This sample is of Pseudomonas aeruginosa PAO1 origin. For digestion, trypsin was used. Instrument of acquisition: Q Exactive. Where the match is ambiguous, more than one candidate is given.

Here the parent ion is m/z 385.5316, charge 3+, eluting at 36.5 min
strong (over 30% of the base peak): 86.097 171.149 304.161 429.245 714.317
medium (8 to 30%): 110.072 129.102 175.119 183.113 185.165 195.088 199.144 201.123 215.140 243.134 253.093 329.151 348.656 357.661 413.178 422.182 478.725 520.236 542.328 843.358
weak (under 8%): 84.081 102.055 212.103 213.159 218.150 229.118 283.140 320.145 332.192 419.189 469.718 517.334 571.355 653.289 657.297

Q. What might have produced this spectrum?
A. VVLEGHTDER
Est. probability: 0.99

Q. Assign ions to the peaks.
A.
| m/z | ion |
|---|---|
| 86.10 | imm L/I |
| 102.06 | imm E |
| 110.07 | imm H |
| 171.15 | a2 |
| 175.12 | y1 |
| 185.17 | int(VL-CO) |
| 195.09 | int(GH) |
| 199.14 | b2 |
| 213.16 | int(VL) |
| 215.14 | int(LE-CO) |
| 243.13 | int(LE) |
| 304.16 | y2 |
| 320.15 | y5-H2O^2 |
| 329.15 | y5^2 |
| 348.66 | y6-H2O^2 |
| 357.66 | y6^2 |
| 413.18 | y7-H2O^2 |
| 419.19 | y3 |
| 422.18 | y7^2 |
| 469.72 | y8-H2O^2 |
| 478.73 | y8^2 |
| 520.24 | y4 |
| 657.30 | y5 |
| 714.32 | y6 |
| 843.36 | y7 |

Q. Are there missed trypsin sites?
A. Count: 0.